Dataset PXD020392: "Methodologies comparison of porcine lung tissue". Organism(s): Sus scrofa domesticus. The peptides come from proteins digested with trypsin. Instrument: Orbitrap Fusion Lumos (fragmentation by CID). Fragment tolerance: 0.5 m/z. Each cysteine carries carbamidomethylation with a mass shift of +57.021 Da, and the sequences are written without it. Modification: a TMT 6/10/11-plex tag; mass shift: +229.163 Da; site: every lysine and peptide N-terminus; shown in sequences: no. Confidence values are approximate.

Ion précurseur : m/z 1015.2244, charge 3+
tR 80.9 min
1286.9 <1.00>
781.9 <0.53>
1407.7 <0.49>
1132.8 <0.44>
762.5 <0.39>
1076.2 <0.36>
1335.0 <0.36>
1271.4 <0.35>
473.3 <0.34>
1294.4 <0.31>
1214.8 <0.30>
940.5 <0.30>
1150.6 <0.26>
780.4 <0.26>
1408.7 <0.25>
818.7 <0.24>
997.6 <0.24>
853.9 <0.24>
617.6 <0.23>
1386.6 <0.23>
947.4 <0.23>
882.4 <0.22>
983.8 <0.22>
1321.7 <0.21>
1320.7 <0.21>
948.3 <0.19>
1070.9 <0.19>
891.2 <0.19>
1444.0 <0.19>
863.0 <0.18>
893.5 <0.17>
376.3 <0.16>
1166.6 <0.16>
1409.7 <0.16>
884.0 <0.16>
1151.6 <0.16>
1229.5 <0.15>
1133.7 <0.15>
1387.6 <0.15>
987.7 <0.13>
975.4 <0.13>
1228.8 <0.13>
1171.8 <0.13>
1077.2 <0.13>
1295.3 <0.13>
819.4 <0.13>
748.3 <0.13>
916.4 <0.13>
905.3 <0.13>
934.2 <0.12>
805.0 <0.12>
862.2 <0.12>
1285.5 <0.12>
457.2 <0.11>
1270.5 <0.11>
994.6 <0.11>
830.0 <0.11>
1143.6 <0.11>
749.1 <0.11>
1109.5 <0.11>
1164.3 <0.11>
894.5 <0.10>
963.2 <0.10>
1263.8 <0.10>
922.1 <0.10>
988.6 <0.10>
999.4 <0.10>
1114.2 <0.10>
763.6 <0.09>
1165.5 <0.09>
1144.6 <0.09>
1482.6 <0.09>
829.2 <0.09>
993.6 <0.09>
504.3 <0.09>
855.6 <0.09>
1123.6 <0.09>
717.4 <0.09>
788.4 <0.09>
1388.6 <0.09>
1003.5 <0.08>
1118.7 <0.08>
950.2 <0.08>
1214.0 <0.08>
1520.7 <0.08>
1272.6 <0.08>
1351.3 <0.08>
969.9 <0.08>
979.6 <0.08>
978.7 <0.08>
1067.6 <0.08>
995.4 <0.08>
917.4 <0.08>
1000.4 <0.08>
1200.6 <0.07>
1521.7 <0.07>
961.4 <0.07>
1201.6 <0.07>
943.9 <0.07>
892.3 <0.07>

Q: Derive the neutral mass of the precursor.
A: Result 3042.651 Da; calc: (m/z − 1.00728) × 3.

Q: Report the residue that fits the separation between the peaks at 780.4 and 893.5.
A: Taking the difference yields 113.1, in agreement with leucine or isoleucine (L/I), residue mass 113.1.

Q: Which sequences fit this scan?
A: NLPYAQNLQDHLSGLQELYLQK, 99%

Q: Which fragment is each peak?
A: {"376.3": "y1", "504.3": "y2", "780.4": "y4", "893.5": "y5", "1150.6": "y7", "1263.8": "y8", "1320.7": "y9", "1407.7": "y10", "1164.3": "y18 2+", "1294.4": "y20 2+", "457.2": "b2", "717.4": "b4", "788.4": "b5", "916.4": "b6", "1143.6": "b8", "1386.6": "b10", "762.5": "b11 2+", "891.2": "b14 2+", "947.4": "b15 2+", "1076.2": "b17 2+", "1132.8": "b18 2+", "1214.0": "b19 2+", "1335.0": "b21 2+", "894.5": "y5 isotope", "917.4": "b6 isotope", "1144.6": "b8 isotope", "1151.6": "y7 isotope", "1321.7": "y9 isotope", "1387.6": "b10 isotope", "1408.7": "y10 isotope"}

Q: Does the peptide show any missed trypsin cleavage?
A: It has none.

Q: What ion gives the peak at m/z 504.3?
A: m/z 504.3 represents y2, namely the last 2 residues (QK), charge 1+.

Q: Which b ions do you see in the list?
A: b2, b4, b5, b6, b8, b10, b11, b14, b15, b17, b18, b19 and b21.

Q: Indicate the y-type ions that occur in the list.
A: y1, y2, y4, y5, y7, y8, y9, y10, y18 and y20.